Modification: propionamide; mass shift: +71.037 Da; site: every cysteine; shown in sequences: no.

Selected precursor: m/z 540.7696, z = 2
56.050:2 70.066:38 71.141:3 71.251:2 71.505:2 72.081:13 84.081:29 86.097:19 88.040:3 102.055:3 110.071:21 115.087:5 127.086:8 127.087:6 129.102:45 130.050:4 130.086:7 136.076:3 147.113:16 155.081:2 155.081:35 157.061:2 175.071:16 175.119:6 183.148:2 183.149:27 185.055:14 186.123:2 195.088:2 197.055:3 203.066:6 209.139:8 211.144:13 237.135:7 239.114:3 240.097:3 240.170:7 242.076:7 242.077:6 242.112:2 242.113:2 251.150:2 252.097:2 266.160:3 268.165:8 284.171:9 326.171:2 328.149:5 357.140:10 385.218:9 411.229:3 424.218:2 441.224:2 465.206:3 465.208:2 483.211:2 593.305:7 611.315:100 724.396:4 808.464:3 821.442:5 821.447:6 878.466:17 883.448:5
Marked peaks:
mz,ion
147.11,y(1)
284.17,y(2)
385.22,y(3)
611.32,y(5)
724.40,y(6)
821.45,y(7)
411.23,y(7) 2+
878.47,y(8)
203.07,b(2)
357.14,b(4)
129.10,y(1)-H2O
130.09,y(1)-NH3
266.16,y(2)-H2O
593.31,y(5)-H2O
185.06,b(2)-H2O
242.08,b(3)-H2O
88.04,a(1)
175.07,a(2)
127.09,internal GP-CO
155.08,internal GP
183.15,internal PL-CO
211.14,internal PL
239.11,internal TH
242.11,internal SGP
268.17,internal GPL
328.15,internal PET
465.21,internal PETH
70.07,immonium P
84.08,immonium K-NH3
86.10,immonium L/I
102.06,immonium E
110.07,immonium H
Shortlist:
- DSGPLPETHK - very strong
Molecular formula: C46H73N13O17 | Theoretical neutral mass: 1079.5247 Da | From protein: Neurosecretory protein VGF (VGF, O15240) | Species: Homo sapiens | Precursor neutral mass: 1079.525 Da | Peptide ends: one end was not made by the enzyme | Order not shown by the fragments: D1-S2, P6-E7

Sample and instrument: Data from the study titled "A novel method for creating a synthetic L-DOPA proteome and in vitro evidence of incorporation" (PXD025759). The analysed material came from Homo sapiens. Recorded for this sample: strain: SH-SY5Y; material: cell lysate tryptic digest (pooled, untreated cells); treatment: tyrosinase conversion; dose: tyrosinase:peptide 1:1. Proteolysis was carried out with trypsin. Instrument | Q Exactive.